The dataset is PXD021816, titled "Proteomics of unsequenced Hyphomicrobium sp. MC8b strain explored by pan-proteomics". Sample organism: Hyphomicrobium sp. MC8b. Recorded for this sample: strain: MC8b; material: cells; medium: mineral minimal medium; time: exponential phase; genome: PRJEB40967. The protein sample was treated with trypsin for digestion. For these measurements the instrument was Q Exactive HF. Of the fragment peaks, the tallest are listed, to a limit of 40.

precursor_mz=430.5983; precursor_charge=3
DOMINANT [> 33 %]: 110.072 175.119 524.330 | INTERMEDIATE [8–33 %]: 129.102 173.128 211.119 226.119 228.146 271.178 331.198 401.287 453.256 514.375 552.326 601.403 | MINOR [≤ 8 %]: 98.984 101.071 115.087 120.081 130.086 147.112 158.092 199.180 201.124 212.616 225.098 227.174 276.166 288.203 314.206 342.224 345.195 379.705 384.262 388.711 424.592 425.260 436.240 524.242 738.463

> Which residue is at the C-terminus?
That is arginine (R).

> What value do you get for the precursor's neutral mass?
Result 1288.773 Da; calc: (m/z − 1.00728) × 3.

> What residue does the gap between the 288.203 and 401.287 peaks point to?
Gap: 113.084 | Match: leucine or isoleucine (L/I) | Residue mass: 113.084

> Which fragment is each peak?
175.119 y1 +R | 288.203 y2 +L | 401.287 y3 +L | 514.375 y4 +L | 601.403 y5 +S | 738.463 y6 +H | 228.146 b2 +AR | 453.256 b4 +PQ | 552.326 b5 +V | 345.195 b6++ +H | 388.711 b7++ +S | 158.092 y1-NH3 | 271.178 y2-NH3 | 384.262 y3-NH3 | 211.119 b2-NH3 | 379.705 b7-H2O++ | 425.260 a4 | 524.330 a5 | 424.592 precursor-H2O+++ | 173.128 int SL-CO | 199.180 int LL-CO | 201.124 int SL | 225.098 int HS | 226.119 int PQ | 227.174 int LL | 314.206 int SLL | 101.071 immonium Q | 110.072 immonium H

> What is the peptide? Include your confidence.
ARPQVHSLLLR
Estimated confidence: high

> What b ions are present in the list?
b2, b4, b5, b6 and b7.